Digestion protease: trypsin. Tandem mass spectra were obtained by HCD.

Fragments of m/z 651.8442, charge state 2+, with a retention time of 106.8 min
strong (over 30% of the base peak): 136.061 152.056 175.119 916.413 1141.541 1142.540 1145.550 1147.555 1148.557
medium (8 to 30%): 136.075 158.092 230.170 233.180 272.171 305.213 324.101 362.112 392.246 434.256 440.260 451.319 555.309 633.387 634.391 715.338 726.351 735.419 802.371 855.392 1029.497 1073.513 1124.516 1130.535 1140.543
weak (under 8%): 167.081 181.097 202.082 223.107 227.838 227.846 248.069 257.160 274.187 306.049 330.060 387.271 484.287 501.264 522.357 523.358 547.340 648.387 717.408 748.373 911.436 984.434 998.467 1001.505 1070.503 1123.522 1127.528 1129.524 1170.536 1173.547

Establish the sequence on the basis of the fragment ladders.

Neutral mass 1301.674 Da (precursor m/z 651.8442, 2+).

Stepping through the y ions from the C-terminus, beginning from water plus a proton (19.018):
y1 175.119: +156.101 = R
y2 274.187: +99.068 = V
y3 387.271: +113.084 = L/I
y ion 748.373: +361.102 = a stretch of undetermined residues
y ion 911.436: +163.063 = Y
From the last y ion to the intact peptide (MH+): 391.25 = S with the terminal +304.21

b series, reading in from the N-terminus, initial value a proton (1.007):
b1 392.246: +391.239 = S with the terminal +304.21
b2 555.309: +163.063 = Y
b3 715.338: +160.029 = C(+57.02)
b4 802.371: +87.033 = S
b5 916.413: +114.042 = N
b6 1029.497: +113.084 = L/I
Mass difference, last b ion to MH+ minus H2O: 255.17 = a gap (could be R + V, in either order)

The match is the peptide (+304.21)-SYC(+57.02)SNLVR. Its calculated mass is 1301.672 Da. Note that the steps do not separate L from I.

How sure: confident, 99%
Annotated peaks:
175.119  y1
916.413  b5
136.075  imm. Y
305.213  tag ion
555.309  b2
1029.497  b6
158.092  y1-17
392.246  b1
715.338  b3
362.112  int. C(+57.02)SN
802.371  b4
257.160  y2-17
911.436  y7
748.373  y6
387.271  y3
274.187  y2
484.287  y4-17
1001.505  a6